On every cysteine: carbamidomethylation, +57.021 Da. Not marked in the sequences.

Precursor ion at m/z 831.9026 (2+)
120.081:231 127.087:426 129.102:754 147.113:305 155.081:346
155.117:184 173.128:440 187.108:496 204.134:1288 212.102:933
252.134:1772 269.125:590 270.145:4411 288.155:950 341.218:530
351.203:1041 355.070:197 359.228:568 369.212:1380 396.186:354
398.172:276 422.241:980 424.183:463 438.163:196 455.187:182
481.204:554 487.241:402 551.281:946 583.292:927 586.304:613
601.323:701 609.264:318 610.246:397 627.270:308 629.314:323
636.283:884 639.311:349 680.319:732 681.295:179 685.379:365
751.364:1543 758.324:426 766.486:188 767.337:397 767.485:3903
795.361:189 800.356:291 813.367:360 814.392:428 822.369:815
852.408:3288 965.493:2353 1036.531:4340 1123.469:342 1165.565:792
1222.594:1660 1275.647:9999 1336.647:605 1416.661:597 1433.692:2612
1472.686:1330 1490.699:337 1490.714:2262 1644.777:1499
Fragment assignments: none made
Best candidate: no confident match

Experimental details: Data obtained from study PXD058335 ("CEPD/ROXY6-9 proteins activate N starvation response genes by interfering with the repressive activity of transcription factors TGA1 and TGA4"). Material from Arabidopsis thaliana was analysed. Conditions of this sample: strain: Col-0; material: root; treatment: biotin 150 µM, 1 h; extract: streptavidin pull-down of biotinylated proteins. Digest: trypsin. MS/MS acquired on Q Exactive HF. Multiply charged fragments may be listed at their singly charged m/z, since the data were charge-deconvoluted.